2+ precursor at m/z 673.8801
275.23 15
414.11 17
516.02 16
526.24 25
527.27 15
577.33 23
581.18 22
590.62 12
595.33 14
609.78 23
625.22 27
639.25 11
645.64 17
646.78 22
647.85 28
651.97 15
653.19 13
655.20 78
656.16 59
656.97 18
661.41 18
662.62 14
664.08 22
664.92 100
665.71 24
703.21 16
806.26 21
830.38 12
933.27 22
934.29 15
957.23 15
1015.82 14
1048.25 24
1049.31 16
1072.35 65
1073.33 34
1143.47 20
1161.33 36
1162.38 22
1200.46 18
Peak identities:
275.23 → y2
703.21 → y6
933.27 → y8
1048.25 → y9
1161.33 → y10
581.18 → y10++
414.11 → b4
957.23 → b9
1072.35 → b10
1200.46 → b11
1143.47 → y10-H2O
664.92 → precursor-H2O++
934.29 → y8 isotope
1049.31 → y9 isotope
1073.33 → b10 isotope
1162.38 → y10 isotope
Candidate peptides:
- GKLDTESLLDKK [99%]
Monoisotopic mass: 1345.7453 Da; Precursor error: +0.3 ppm; Bonds covered: 7 of 11; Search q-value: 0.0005; Order not shown by the fragments: G1-K2, T5-E6, S7-L9

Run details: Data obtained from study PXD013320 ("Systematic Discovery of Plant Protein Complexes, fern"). Organism of origin: Ceratopteris richardii. Sample details: run type: fraction series; material: frond extract; extract: native extract, size exclusion chromatography. Proteolytic enzyme: trypsin. Mass spectrometer: Orbitrap Fusion. Fragment tolerance: 0.5 m/z.